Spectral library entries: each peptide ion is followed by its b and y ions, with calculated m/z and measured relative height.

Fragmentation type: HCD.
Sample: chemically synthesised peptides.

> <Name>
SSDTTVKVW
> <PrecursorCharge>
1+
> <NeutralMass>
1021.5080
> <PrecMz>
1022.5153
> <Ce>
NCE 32
Product m/z	rel_int	label
290.098	10	b3
304.166	13	y2
391.146	21	b4
432.261	53	y3
492.194	32	b5
531.329	12	y4
591.262	33	b6
719.357	10	b7
818.425	100	b8
END

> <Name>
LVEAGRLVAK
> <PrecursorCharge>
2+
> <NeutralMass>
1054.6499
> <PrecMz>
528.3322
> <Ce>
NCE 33
Product m/z	rel_int	label
147.113	14	y1
213.160	24	b2
218.150	10	y2
317.218	2	y3
342.202	5	b3
357.735	3	y7++
422.256	13	y8++
471.790	19	y9++
626.362	7	b6
643.425	13	y6
714.462	32	y7
739.446	5	b7
838.515	10	b8
843.505	100	y8
909.552	11	b9
942.573	14	y9
END

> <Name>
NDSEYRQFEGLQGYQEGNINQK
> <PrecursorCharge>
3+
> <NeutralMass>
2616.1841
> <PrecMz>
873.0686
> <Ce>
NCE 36
Product m/z	rel_int	label
147.113	22	y1
230.077	46	b2
275.171	24	y2
317.109	6	b3
389.214	89	y3
446.152	3	b4
502.298	28	y4
613.757	5	b10++
616.341	16	y5
673.363	62	y6
696.349	4	y12++
762.839	6	b13++
765.316	29	b6
802.405	56	y7
893.375	21	b7
930.464	20	y8
1040.443	24	b8
1093.527	19	y9
1150.549	51	y10
1169.486	52	b9
1226.507	100	b10
1339.591	41	b11
1467.650	10	b12
1524.671	15	b13
END

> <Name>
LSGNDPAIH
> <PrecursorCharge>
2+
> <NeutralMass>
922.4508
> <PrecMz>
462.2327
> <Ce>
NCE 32
Product m/z	rel_int	label
156.077	63	y1
201.123	33	b2
269.161	18	y2
340.198	7	y3
372.188	19	b4
405.691	5	y8++
437.251	100	y4
552.278	12	y5
655.305	25	b7
666.321	9	y6
723.342	60	y7
810.374	95	y8
END